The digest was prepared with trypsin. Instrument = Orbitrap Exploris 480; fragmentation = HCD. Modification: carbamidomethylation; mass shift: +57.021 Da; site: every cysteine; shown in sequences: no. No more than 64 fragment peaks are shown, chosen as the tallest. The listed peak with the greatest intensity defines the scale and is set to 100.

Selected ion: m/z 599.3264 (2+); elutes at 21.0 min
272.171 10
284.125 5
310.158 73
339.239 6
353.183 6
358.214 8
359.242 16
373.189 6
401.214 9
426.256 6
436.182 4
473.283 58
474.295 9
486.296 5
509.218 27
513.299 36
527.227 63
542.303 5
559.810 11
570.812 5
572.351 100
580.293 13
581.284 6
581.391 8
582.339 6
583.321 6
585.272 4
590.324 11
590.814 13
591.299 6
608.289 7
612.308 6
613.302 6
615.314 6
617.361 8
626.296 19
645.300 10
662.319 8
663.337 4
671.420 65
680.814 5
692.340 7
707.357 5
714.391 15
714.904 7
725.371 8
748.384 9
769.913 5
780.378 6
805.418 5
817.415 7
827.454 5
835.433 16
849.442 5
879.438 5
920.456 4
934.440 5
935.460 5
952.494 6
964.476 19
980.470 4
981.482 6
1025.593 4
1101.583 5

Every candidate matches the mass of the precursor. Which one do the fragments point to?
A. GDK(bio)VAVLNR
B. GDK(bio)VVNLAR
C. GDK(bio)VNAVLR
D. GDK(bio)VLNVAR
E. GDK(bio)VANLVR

B, GDK(bio)VVNLAR.

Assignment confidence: high, 90%
Ions assigned:
ion	m/z
y3	359.242
y4	473.283
b3-H2O	509.218
y7++	513.299
b3	527.227
y8++	570.812
y5	572.351
p-H2O++	590.324
p-NH3++	590.814
b4-H2O	608.289
b4	626.296
y6	671.420
b5-H2O	707.357
b5	725.371
b7-NH3	935.460
b7	952.494
y7	1025.593